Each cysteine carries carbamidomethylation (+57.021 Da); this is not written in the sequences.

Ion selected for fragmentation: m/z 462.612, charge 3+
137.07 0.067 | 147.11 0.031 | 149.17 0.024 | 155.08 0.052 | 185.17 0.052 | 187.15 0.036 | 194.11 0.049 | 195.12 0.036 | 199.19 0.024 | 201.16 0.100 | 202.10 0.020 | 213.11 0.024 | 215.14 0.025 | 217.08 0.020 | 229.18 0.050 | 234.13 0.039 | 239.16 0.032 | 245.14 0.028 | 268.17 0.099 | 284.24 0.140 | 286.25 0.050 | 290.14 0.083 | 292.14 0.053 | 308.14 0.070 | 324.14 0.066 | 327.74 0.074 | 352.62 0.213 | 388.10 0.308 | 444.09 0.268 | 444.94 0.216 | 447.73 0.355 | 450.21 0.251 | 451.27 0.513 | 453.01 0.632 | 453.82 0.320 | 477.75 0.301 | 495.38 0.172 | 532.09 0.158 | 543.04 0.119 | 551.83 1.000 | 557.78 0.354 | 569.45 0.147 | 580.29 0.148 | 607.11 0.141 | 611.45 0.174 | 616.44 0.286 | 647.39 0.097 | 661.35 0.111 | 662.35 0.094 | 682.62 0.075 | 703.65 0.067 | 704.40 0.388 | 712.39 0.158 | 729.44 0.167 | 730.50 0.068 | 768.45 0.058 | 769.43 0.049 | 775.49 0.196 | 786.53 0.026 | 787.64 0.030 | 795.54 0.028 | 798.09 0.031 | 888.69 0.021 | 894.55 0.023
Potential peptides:
- FK(+8.01)ITIAGGQGHLK(+8.01): 0.99
Mods: a heavy SILAC label on K2 and a heavy SILAC label on K13; Molecular formula: C51[13C]12H104N14[15N]4O16; Bond coverage: 8 of 12; Species: Staphylococcus aureus; Neutral mass: 1384.814 Da; Residues whose order the peaks leave open: F1-K2, G8-H11
Peak assignments: {"y1+": 155.08, "y2+": 268.17, "y6+": 647.39, "y6++": 324.14, "y7+": 704.40, "y7++": 352.62, "y8+": 775.49, "y8++": 388.10, "y9+": 888.69, "y10++": 495.38, "y11++": 551.83, "b2+": 284.24, "b3++": 199.19, "b5+": 611.45, "b6+": 682.62, "b12++": 616.44, "y11-H2O++": 543.04}

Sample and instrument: The biological source of the sample is Staphylococcus aureus subsp. aureus str. Newman. Conditions of this sample: strain: Newman; material: cells; medium: chemically defined medium without methionine; treatment: methionine addition after methionine deprivation; dose: 10 mM methionine. Proteins were digested with trypsin. Fragment masses are of low resolution, good to about 0.5 m/z.